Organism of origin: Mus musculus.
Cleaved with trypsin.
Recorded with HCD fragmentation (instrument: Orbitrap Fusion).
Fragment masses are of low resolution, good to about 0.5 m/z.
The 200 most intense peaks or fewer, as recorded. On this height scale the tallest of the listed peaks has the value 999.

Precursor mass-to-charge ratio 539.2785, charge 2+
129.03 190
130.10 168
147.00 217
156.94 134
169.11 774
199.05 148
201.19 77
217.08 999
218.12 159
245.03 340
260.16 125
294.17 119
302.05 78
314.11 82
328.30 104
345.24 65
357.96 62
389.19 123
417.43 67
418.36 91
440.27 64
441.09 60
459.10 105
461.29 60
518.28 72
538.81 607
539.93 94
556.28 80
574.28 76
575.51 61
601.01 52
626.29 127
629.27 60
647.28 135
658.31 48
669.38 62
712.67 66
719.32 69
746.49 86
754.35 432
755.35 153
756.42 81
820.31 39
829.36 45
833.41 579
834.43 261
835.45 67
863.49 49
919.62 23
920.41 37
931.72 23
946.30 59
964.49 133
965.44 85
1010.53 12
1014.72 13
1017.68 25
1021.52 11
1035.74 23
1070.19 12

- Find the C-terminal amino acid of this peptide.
  It is lysine (K).

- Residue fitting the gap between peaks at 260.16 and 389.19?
  The gap is 129.03, which matches glutamate (E), residue mass 129.04.

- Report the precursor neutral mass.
  Evaluating 2 × (m/z − 1.00728) gives 1076.542 Da.

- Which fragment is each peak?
  147.00 (y_1 +K), 260.16 (y_2 +L), 389.19 (y_3 +E), 518.28 (y_4 +E), 647.28 (y_5 +E), 746.49 (y_6 +V), 833.41 (y_7 +S), 417.43 (y_7²⁺), 964.49 (y_8 +M), 245.03 (b_2 +LM), 129.03 (y_1-H2O), 629.27 (y_5-H2O), 314.11 (b_3-H2O), 217.08 (a_2), 834.43 (y_7 M+1), 965.44 (y_8 M+1)

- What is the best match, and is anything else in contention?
  1. LMSVEEELK - 0.99

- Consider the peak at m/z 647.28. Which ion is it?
  m/z 647.28 is labelled y_5, which refers to the last 5 residues (EEELK), charge 1+.

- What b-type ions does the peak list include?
  b2.

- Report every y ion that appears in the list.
  y1, y2, y3, y4, y5, y6, y7 and y8.